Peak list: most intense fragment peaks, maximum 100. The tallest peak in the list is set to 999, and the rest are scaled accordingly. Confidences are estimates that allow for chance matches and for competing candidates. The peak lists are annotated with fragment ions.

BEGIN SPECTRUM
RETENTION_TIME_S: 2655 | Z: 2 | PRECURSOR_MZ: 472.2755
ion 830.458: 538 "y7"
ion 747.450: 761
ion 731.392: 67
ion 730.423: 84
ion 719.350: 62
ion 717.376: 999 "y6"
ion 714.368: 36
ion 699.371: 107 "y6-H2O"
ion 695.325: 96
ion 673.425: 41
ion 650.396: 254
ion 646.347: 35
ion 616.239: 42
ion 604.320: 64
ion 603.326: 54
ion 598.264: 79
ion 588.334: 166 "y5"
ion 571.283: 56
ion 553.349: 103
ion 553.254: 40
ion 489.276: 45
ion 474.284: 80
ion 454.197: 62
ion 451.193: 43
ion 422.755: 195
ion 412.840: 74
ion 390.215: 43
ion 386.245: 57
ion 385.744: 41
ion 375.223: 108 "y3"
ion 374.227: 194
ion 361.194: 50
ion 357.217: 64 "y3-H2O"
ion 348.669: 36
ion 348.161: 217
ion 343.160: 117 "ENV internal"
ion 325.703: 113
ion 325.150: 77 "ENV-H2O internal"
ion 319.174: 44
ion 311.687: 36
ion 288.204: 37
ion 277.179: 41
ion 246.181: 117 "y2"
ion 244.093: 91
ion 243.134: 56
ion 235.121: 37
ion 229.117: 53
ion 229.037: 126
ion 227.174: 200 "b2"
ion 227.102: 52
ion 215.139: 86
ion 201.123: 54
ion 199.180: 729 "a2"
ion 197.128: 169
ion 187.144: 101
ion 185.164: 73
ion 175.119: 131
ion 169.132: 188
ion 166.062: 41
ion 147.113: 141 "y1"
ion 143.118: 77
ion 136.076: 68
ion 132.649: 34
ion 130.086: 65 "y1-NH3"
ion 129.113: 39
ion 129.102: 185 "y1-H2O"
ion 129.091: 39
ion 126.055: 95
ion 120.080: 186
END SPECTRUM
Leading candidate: ILENVEVK
Confidence: 99%
Modifications: none
Theoretical neutral mass: 942.5386 Da
Error: -2.3 ppm
Matched intensity: 42%
Cleavages seen: 6 of 7
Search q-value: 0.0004
Protein match: Peptidyl-prolyl cis-trans isomerase D (PPID, Q08752)
Location: 161-168
Protein's organism: Homo sapiens
Order not shown by the fragments: N4-V5

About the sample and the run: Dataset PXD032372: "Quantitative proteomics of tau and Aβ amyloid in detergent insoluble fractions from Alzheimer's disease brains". Sample from Homo sapiens. Proteins were digested with trypsin. The instrument in this experiment was Orbitrap Eclipse; ions were fragmented by HCD.